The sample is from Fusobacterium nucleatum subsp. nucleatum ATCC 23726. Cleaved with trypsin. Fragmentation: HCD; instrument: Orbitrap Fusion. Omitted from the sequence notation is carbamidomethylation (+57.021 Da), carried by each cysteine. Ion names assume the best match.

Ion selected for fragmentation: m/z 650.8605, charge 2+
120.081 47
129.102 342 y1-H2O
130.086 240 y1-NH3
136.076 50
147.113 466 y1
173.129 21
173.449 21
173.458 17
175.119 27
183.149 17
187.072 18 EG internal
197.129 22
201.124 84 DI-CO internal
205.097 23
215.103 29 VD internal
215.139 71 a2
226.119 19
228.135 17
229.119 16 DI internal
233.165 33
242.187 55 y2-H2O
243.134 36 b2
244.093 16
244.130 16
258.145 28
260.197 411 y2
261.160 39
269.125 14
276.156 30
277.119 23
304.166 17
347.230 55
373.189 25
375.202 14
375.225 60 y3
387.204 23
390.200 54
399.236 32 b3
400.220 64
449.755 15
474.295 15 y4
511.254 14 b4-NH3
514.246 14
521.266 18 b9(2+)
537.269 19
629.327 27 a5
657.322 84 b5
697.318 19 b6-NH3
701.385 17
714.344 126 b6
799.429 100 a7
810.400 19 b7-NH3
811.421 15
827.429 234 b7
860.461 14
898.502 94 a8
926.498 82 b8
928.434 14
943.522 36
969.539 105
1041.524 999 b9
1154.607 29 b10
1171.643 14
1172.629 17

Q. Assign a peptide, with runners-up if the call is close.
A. LEREEGLVDIK (confident, 99%)

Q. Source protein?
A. DNA ligase (ligA, Q8RI94), residues 435 to 445.

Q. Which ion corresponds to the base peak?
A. The m/z 1041.524 peak is b9, meaning the first 9 residues (LEREEGLVD), charge 1+.